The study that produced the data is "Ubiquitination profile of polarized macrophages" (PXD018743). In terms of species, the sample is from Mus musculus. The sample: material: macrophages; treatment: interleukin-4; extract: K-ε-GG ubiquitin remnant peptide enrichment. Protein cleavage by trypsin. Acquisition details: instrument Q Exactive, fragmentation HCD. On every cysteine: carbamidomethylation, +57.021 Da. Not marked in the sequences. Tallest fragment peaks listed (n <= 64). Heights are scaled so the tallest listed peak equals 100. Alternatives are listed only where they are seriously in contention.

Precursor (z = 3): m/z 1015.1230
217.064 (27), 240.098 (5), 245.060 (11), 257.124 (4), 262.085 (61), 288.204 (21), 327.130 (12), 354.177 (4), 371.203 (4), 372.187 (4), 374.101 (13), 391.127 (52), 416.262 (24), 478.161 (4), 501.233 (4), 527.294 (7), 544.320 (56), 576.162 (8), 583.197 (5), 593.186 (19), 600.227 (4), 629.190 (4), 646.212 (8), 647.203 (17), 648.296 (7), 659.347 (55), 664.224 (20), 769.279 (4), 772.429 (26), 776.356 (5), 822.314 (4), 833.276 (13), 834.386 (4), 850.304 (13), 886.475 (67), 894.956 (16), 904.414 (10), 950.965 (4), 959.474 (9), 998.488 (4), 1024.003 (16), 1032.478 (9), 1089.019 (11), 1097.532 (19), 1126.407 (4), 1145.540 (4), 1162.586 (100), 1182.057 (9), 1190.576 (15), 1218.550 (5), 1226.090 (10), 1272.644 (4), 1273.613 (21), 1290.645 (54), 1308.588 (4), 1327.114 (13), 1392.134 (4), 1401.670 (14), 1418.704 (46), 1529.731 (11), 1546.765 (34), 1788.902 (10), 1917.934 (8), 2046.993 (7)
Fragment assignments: 288.204 -> y2+ +LR; 416.262 -> y3+ +Q; 544.320 -> y4+ +Q; 659.347 -> y5+ +D; 772.429 -> y6+ +L; 886.475 -> y7+ +N; 1162.586 -> y9+ +FE; 1290.645 -> y10+ +Q; 1418.704 -> y11+ +Q; 1546.765 -> y12+ +Q; 1788.902 -> y13+ +K(gg); 894.956 -> y13++; 1917.934 -> y14+ +E; 959.474 -> y14++; 2046.993 -> y15+ +E; 1024.003 -> y15++; 1097.532 -> y16++ +F; 1190.576 -> y17++ +W; 1226.090 -> y18++ +A; 1327.114 -> y20++ +SD; 262.085 -> b2+ +M(ox)N; 391.127 -> b3+ +E; 478.161 -> b4+ +S; 593.186 -> b5+ +D; 664.224 -> b6+ +A; 850.304 -> b7+ +W; 1126.407 -> b9+ +FE; 527.294 -> y4-NH3+; 998.488 -> y8-NH3+; 1272.644 -> y10-H2O+; 1273.613 -> y10-NH3+; 1401.670 -> y11-NH3+; 1529.731 -> y12-NH3+; 950.965 -> y14-NH3++; 1089.019 -> y16-NH3++; 1182.057 -> y17-NH3++; 245.060 -> b2-NH3+; 327.130 -> b3-CH4SO+; 374.101 -> b3-NH3+; 576.162 -> b5-NH3+; 600.227 -> b6-CH4SO+; 646.212 -> b6-H2O+; 647.203 -> b6-NH3+; 833.276 -> b7-NH3+; 822.314 -> a7+; 257.124 -> int(QQ); 354.177 -> int(EK(gg)-H2O); 371.203 -> int(K(gg)Q); 372.187 -> int(EK(gg)); 501.233 -> int(EEK(gg)); 648.296 -> int(FEEK(gg))
Peptide: M(ox)NESDAWFEEK(gg)QQQFENLDQQLR, 99%
Calculated monoisotopic mass: 3042.3414 Da | Precursor error: +1.9 ppm | Intensity explained: 92% | Bond coverage: 19 of 22 | From protein: Sorting nexin-2 (Snx2, Q9CWK8) | Species: Mus musculus | Residues the ladder does not order: M1-N2, F15-E16, L22-R23